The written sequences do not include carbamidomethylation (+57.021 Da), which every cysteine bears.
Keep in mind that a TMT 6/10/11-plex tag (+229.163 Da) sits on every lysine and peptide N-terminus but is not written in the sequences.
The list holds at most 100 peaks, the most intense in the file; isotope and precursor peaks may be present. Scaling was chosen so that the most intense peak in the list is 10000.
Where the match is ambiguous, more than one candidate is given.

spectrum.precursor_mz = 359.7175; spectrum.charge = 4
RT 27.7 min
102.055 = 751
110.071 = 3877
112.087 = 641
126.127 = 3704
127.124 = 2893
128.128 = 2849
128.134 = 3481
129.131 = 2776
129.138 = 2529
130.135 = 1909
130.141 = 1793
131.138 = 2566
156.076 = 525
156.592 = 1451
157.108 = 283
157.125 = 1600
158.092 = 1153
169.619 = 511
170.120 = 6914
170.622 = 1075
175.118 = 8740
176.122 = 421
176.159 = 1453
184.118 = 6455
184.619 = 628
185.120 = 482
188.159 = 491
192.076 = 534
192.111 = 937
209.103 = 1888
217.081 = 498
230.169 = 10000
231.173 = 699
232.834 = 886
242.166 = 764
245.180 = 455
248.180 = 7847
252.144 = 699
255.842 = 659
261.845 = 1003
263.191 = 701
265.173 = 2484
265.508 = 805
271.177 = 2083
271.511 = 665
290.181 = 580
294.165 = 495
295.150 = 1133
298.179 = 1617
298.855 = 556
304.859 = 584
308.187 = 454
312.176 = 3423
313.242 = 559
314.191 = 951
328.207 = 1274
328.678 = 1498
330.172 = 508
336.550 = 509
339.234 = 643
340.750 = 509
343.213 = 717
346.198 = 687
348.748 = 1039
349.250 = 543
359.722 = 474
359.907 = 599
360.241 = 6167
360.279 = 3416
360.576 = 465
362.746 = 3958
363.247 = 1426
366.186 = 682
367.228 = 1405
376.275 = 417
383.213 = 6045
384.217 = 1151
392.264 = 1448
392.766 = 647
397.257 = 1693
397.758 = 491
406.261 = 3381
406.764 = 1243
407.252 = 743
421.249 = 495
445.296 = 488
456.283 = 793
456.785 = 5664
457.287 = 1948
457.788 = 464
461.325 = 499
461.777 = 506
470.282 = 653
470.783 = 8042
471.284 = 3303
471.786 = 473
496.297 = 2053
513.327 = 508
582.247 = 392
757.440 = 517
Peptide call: HEKTVAHR (probable, 85%)
Mods: only the fixed ones; Theoretical neutral mass: 1434.8461 Da; Precursor mass error: -3.6 ppm; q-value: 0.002; Protein match: Predicted gene, EG328264 (Gm5084, Q8CAZ1); Location: 59-66; Species: Mus musculus; Neutral mass: 1434.841 Da; Order taken from the database: E2-V5
Assigned peaks: 175.118 (y1), 312.176 (y2), 156.592 (y2++), 383.213 (y3), 192.111 (y3++), 367.228 (b1), 184.118 (b1++), 421.249 (b7+++), 157.108 (y1-H2O), 158.092 (y1-NH3), 294.165 (y2-H2O), 295.150 (y2-NH3), 366.186 (y3-NH3), 339.234 (a1), 102.055 (Imm-E), 110.071 (Imm-H), 112.087 (Imm-R-NH3), 230.169 (cleaved tag), 126.127 (reporter), 127.124 (reporter), 128.128 (reporter), 128.134 (reporter), 129.131 (reporter), 129.138 (reporter), 130.135 (reporter), 130.141 (reporter), 131.138 (reporter), 176.122 (y1 M+1), 184.619 (b1++ M+1), 231.173 (cleaved tag M+1), 384.217 (y3 M+1)

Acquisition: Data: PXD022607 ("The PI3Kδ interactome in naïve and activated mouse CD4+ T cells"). Species: Mus musculus. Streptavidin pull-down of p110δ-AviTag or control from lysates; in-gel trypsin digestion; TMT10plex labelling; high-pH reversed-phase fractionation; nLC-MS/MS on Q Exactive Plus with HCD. Recorded for this sample: material: CD4+ T cell blasts; extract: streptavidin affinity purification; mixed: p110δ-AviTag vs control pull-down, unstimulated vs TCR-stimulated. Cleaved with trypsin. The fragmentation method was HCD, and the measurements were made on Q Exactive Plus.